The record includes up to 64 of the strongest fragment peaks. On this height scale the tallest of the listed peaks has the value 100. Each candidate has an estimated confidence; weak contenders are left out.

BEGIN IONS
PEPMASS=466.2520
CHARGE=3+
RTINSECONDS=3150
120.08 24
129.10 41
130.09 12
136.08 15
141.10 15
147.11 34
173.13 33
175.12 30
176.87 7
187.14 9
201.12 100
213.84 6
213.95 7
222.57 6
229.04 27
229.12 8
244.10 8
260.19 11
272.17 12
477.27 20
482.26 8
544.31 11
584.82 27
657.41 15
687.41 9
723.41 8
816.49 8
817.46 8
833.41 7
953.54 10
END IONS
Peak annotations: 147.11 y1 +K, 260.19 y2 +L, 187.14 y3²⁺ +L, 816.49 y7, 953.54 y8 +H, 477.27 y8²⁺, 584.82 y10²⁺ +SQ, 229.12 b2 +DL, 129.10 y1-H2O, 130.09 y1-NH3, 201.12 a2
Sequences that fit: {"DLSQHDQVTLLK": 0.99}
Mods: none; Formula: C60H101N17O21; Monoisotopic mass: 1395.7358 Da; Precursor mass error: -1.2 ppm; Cleavages seen: 6 of 11; From protein: Nuclear receptor subfamily 1 group D member 1 (NR1D1, P20393); Location: 462-473; Precursor neutral mass: 1395.734 Da

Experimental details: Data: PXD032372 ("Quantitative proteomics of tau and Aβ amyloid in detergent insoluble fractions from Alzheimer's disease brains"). The sample was taken from Homo sapiens. Conditions of this sample: material: frontal cortex; clinical group: Alzheimer's disease. Proteins were cut into peptides with trypsin. Instrument: Orbitrap Eclipse, HCD.